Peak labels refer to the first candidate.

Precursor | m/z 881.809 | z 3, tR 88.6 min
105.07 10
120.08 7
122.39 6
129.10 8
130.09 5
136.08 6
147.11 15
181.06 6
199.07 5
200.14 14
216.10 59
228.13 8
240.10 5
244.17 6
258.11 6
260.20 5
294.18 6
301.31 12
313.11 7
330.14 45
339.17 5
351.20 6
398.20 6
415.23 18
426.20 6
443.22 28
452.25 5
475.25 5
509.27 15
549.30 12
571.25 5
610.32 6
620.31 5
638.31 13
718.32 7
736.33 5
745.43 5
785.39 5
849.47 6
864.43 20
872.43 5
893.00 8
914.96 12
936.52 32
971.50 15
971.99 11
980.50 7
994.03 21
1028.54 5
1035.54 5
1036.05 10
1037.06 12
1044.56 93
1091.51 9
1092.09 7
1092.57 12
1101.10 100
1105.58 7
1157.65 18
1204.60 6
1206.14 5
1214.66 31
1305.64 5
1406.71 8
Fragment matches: y(1) (147.11) | y(2) (260.20) | y(16)++ (893.00) | y(17)++ (936.52) | y(18)++ (994.03) | y(19)++ (1044.56) | y(20)++ (1101.10) | y(21)++ (1157.65) | y(22)++ (1214.66) | b(2) (216.10) | b(3) (330.14) | b(4) (443.22) | y(1)-H2O (129.10) | y(1)-NH3 (130.09) | y(19)-H2O++ (1035.54) | y(19)-NH3++ (1036.05) | y(20)-H2O++ (1092.09) | y(22)-NH3++ (1206.14) | b(2)-NH3 (199.07) | b(3)-NH3 (313.11) | b(4)-NH3 (426.20) | a(4) (415.23) | int(NI-CO) (200.14) | int(NI) (228.13)
Candidate: SQNIITDSSSLNAEAIRQRLADLK 90%
Explained intensity: 64%
Cleavages seen: 9 of 23
Protein: Spectrin beta chain, non-erythrocytic 1 (Sptbn1, Q62261)
Position in protein: 1548-1571
Measured neutral mass: 2642.405 Da
Residues whose order the peaks leave open: S1-Q2, S9-D22

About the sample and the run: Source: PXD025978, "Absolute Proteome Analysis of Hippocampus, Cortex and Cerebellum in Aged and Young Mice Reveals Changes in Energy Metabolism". The origin of the sample is Mus musculus. Experimental condition: strain: C57BL/10J; extract: SDS lysate, MED FASP LysC and trypsin digest. The protease here was trypsin. Fragment spectra were generated by HCD and measured on Q Exactive HF.